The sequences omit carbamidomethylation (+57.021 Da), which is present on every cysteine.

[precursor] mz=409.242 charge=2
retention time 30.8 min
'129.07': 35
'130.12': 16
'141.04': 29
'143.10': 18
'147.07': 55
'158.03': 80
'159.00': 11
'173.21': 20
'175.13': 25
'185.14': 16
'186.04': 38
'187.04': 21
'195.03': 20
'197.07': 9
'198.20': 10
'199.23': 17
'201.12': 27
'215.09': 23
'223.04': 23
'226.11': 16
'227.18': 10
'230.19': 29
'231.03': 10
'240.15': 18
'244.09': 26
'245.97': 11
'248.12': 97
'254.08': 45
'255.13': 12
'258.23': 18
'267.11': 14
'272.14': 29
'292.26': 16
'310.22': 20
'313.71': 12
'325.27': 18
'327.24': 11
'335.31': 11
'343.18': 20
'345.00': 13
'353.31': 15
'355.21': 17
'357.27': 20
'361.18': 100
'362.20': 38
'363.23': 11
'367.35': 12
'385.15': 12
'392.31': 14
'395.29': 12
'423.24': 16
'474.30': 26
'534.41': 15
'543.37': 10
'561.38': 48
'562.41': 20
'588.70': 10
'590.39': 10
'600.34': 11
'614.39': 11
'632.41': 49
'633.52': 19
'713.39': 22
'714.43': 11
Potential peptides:
1. NAASIITK [very high, 99%]
Modified residues: none
Neutral mass: 816.469 Da
Assignments:
  129.07 y1-H2O
  147.07 y1
  158.03 a2
  186.04 b2
  240.15 b3-NH3
  248.12 y2
  343.18 y3-H2O or y7-H2O++
  361.18 y3
  474.30 y4
  561.38 y5
  562.41 y5 isotope
  614.39 y6-H2O
  632.41 y6
  633.52 y6 isotope

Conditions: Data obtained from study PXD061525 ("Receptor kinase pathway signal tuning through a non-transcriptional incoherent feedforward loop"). The sample was prepared from Arabidopsis thaliana. Proteolytic enzyme: trypsin. Instrument of acquisition: Orbitrap Fusion. The fragment scans are low resolution (about ±0.5 m/z).